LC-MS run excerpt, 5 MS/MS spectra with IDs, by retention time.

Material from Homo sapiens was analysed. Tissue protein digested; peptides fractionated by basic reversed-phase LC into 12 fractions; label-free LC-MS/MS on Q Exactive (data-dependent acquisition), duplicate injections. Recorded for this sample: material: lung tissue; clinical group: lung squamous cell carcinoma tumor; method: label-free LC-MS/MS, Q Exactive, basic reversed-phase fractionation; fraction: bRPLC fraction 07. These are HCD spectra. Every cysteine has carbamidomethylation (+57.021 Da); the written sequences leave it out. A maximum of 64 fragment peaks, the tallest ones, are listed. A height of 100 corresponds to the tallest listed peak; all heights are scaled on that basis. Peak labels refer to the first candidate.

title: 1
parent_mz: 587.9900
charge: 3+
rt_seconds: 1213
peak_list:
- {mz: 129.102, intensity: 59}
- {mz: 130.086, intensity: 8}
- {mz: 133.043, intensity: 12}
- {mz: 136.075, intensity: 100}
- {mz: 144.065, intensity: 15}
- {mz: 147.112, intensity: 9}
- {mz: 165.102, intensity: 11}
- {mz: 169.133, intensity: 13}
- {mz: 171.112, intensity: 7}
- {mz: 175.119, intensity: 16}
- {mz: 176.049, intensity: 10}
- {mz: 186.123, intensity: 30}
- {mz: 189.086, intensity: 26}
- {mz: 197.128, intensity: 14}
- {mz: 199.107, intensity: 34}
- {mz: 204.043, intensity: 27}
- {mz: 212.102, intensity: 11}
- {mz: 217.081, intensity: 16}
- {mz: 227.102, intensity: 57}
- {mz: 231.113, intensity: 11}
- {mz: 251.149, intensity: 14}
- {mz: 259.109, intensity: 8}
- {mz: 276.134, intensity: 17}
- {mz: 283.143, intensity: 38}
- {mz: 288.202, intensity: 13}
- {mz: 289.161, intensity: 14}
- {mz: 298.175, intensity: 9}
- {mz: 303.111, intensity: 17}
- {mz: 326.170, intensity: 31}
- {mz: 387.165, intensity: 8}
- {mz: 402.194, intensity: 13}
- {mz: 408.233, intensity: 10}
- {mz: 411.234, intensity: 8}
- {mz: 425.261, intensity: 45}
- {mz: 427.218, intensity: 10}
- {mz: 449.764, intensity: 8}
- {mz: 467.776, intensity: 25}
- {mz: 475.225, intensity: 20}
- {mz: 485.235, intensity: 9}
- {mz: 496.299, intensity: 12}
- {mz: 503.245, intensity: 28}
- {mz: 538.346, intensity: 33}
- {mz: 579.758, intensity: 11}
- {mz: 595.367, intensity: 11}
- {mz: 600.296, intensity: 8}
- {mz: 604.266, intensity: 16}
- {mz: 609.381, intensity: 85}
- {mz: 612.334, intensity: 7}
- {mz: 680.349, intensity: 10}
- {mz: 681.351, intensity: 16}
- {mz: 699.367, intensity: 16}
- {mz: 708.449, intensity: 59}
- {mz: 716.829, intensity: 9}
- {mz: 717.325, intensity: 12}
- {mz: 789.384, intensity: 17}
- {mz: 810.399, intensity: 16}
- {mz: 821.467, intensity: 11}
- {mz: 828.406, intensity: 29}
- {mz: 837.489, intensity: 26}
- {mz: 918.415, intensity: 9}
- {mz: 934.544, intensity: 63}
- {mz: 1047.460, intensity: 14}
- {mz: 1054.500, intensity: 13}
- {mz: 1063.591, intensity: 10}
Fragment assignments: 288.202 = y2 +RI, 425.261 = y3 +H, 538.346 = y4 +I, 609.381 = y5 +A, 708.449 = y6 +V, 837.489 = y7 +E, 934.544 = y8 +P, 467.776 = y8^2+, 1063.591 = y9 +E, 217.081 = b2 +DT, 402.194 = b4 +GK, 503.245 = b5 +T, 600.296 = b6 +P, 699.367 = b7 +V, 828.406 = b8 +E, 1054.500 = b10 +PE, 408.233 = y3-NH3, 485.235 = b5-H2O, 681.351 = b7-H2O, 810.399 = b8-H2O, 189.086 = a2, 169.133 = internal PV-CO, 171.112 = internal VA, 186.123 = internal GK, 197.128 = internal PV, 199.107 = internal TP, 227.102 = internal EP, 251.149 = internal IH, 298.175 = internal TPV, 326.170 = internal PVE, 427.218 = internal TPVE
Best candidate: DTGKTPVEPEVAIHRI (confidence 0.99)
Probable co-eluting peptide: YFQFQEEGKEGENR/3 at m/z 587.60, with 175.119 = y1, 289.161 = y2, 475.225 = y4, 604.266 = y5, 789.384 = y7, 1047.460 = y9

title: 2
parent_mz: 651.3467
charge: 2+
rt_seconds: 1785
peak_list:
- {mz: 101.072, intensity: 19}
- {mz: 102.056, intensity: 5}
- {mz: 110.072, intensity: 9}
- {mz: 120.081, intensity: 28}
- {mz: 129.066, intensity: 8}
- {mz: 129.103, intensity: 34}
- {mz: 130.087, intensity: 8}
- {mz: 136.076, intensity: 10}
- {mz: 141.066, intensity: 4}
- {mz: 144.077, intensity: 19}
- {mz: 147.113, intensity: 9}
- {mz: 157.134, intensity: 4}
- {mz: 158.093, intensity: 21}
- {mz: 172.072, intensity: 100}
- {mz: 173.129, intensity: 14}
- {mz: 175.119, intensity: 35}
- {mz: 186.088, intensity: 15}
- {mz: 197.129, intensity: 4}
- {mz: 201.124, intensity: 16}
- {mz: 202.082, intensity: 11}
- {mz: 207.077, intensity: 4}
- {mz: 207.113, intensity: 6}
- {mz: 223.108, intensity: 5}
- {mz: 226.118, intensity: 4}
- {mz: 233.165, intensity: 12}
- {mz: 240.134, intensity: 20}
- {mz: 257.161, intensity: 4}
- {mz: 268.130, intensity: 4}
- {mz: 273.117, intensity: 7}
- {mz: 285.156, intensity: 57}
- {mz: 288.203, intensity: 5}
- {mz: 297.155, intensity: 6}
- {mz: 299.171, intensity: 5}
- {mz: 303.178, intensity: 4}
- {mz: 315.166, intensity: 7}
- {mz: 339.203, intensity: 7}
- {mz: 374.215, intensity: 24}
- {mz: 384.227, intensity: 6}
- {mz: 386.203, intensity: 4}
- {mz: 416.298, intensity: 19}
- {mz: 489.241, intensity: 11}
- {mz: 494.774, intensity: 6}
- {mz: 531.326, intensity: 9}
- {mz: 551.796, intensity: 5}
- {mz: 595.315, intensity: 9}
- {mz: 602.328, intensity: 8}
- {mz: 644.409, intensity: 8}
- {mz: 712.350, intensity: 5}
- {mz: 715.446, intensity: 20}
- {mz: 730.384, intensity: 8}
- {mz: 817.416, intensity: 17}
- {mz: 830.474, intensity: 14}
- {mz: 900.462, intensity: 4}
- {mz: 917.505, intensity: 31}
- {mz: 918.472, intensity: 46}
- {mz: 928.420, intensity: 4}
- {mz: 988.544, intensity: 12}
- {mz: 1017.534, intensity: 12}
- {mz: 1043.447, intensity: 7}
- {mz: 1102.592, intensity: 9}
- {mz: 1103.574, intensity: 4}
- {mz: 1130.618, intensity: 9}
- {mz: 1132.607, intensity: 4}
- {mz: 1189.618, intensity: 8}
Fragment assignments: 175.119 = y1 +R, 303.178 = y2 +Q, 374.215 = y3 +A, 489.241 = y4 +D, 602.328 = y5 +I, 730.384 = y6 +Q, 817.416 = y7 +S, 918.472 = y8 +T, 1017.534 = y9 +V, 1130.618 = y10 +L, 172.072 = b1 +(carb)-Q, 285.156 = b2 +L, 384.227 = b3 +V, 158.093 = y1-NH3, 900.462 = y8-H2O, 268.130 = b2-NH3, 144.077 = a1, 257.161 = a2, 173.129 = internal VT-CO, 201.124 = internal VT, 101.072 = imm. Q
Best candidate: (carb)-QLVTSQIDAQR (confidence 0.99)

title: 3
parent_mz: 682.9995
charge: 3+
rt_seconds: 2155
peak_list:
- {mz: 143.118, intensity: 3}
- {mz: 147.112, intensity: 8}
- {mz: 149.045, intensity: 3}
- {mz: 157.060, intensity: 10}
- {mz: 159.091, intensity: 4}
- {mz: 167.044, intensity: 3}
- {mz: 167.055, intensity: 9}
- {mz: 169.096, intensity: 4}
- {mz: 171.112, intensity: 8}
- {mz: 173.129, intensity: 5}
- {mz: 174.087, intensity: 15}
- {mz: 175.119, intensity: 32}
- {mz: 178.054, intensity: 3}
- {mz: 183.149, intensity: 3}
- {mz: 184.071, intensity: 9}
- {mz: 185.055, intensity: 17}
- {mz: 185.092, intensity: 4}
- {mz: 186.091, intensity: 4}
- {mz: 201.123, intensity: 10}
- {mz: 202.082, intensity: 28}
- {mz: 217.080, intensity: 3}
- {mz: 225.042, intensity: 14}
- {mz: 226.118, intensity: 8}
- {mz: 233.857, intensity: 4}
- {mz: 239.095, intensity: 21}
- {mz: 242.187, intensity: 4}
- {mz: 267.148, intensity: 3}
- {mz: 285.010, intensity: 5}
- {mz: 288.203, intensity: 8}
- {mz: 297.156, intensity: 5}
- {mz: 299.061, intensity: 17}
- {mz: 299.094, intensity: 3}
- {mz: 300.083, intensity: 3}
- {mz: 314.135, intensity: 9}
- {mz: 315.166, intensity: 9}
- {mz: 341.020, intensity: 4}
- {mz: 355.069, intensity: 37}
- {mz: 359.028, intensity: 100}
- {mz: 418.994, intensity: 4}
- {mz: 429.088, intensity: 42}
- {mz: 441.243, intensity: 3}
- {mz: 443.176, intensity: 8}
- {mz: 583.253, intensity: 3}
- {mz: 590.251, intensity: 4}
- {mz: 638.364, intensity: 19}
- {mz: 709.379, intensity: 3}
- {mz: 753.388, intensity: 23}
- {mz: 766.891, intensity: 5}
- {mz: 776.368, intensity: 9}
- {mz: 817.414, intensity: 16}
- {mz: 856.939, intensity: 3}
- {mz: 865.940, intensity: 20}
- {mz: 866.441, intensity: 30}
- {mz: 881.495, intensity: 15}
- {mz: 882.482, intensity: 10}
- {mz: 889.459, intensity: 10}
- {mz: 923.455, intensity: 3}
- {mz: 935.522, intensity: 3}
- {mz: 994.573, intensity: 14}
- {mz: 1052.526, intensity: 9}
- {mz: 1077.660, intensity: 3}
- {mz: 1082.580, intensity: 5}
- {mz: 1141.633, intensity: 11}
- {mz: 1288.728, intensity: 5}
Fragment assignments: 175.119 = y1 +R, 638.364 = y5, 753.388 = y6 +D, 881.495 = y7 +K, 441.243 = y7^2+, 994.573 = y8 +L, 1141.633 = y9 +F, 709.379 = y11^2+ +EF, 766.891 = y12^2+ +D, 817.414 = y13^2+ +T, 865.940 = y14^2+ +P, 923.455 = y15^2+ +D, 202.082 = b2 +NS, 856.939 = y14-H2O^2+, 184.071 = b2-H2O, 185.055 = b2-NH3, 300.083 = b3-NH3, 174.087 = a2, 314.135 = internal DPT, 443.176 = internal PTDE, 866.441 = y14^2+ isotope
Best candidate: NSDPTDEFFLKDFSTKR (confidence 0.99)

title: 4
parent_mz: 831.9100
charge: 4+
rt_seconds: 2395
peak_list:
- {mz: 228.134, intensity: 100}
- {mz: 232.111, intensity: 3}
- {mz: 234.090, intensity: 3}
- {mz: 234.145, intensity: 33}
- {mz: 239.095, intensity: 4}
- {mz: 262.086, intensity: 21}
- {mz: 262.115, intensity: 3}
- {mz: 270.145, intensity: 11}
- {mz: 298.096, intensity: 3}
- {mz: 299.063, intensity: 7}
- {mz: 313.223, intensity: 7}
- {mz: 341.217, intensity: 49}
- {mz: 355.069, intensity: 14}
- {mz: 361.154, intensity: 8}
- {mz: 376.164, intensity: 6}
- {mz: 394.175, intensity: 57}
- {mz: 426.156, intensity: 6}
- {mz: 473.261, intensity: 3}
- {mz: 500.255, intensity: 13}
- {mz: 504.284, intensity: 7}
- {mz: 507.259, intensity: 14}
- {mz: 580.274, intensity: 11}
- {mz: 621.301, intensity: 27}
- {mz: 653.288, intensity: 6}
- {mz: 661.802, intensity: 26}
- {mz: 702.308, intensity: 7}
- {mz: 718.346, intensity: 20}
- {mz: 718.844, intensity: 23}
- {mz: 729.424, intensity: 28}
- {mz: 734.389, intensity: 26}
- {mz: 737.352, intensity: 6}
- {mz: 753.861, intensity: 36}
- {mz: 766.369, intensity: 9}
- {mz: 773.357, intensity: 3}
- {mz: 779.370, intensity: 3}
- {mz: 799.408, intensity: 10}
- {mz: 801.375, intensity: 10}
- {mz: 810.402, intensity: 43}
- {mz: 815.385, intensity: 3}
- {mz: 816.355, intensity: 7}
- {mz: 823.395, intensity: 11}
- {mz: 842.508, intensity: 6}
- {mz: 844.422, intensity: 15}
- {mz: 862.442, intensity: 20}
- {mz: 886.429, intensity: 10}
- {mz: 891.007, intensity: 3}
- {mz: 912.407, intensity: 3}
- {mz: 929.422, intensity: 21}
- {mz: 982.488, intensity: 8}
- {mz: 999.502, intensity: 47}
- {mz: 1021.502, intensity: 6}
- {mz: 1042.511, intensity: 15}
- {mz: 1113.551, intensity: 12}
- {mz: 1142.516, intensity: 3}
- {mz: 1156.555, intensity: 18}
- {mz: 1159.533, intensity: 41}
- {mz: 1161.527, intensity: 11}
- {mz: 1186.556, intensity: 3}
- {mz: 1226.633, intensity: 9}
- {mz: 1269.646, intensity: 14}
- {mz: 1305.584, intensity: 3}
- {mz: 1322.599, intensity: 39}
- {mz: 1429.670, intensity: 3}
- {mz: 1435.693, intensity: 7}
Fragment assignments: 234.145 = y2 +SK, 394.175 = y3 +C, 507.259 = y4 +I, 621.301 = y5 +N, 734.389 = y6 +L, 862.442 = y7 +Q, 999.502 = y8 +H, 500.255 = y8^2+, 1159.533 = y9 +C, 580.274 = y9^2+, 1322.599 = y10 +Y, 661.802 = y10^2+, 1435.693 = y11 +L, 718.346 = y11^2+, 753.861 = y12^2+ +A, 810.402 = y13^2+ +I, 376.164 = y3-H2O, 1142.516 = y9-NH3, 653.288 = y10-NH3^2+, 766.369 = b13-H2O^2+, 228.134 = internal LN, 298.096 = internal CH, 341.217 = internal LNI, 361.154 = internal ICS, 426.156 = internal CHQ, 718.844 = y11^2+ isotope
Best candidate: (carb)-DSACKQDLLAYLQRIALYCHQLNICSK (confidence 0.90)

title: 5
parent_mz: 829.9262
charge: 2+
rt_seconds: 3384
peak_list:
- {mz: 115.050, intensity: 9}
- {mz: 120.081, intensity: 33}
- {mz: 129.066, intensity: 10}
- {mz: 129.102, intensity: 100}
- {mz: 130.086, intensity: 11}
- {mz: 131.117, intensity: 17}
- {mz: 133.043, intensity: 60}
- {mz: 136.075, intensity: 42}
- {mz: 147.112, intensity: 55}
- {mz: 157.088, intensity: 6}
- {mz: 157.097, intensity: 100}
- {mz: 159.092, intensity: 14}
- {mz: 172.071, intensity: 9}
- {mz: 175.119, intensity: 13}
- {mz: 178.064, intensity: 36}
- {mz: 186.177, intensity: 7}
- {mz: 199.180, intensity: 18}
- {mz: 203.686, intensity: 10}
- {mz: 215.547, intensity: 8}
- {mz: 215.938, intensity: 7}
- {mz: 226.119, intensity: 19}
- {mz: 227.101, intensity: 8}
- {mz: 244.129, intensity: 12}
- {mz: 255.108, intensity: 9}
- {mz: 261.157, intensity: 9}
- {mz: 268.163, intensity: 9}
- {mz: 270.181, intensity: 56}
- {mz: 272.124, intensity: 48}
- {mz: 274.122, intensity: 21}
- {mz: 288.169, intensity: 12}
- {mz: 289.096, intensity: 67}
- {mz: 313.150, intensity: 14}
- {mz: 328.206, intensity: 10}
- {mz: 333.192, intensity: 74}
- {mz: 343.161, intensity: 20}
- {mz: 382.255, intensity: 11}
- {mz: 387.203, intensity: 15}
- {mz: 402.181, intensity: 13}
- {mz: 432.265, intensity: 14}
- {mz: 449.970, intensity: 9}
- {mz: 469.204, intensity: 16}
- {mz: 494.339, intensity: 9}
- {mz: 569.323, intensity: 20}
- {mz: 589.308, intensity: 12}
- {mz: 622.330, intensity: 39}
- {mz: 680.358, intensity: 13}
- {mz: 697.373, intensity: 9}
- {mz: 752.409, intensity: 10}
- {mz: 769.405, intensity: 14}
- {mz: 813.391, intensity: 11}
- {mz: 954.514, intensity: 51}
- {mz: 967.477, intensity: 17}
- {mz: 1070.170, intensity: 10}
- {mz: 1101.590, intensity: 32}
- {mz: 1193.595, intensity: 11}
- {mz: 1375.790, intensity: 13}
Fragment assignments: 147.112 = y1 +K, 333.192 = y2 +W, 432.265 = y3 +V, 569.323 = y4 +H, 697.373 = y5 +Q, 954.514 = y8 +GTV, 1101.590 = y9 +F, 157.097 = b1 +(carb)-L, 270.181 = b2 +L, 130.086 = y1-NH3, 680.358 = y5-NH3, 129.102 = a1, 274.122 = internal LC, 289.096 = internal CQ, 402.181 = internal LCQ, 120.081 = imm. F, 133.043 = imm. C(cam), 159.092 = imm. W
Best candidate: (carb)-LLCQFGTVQHVWK (confidence 0.99)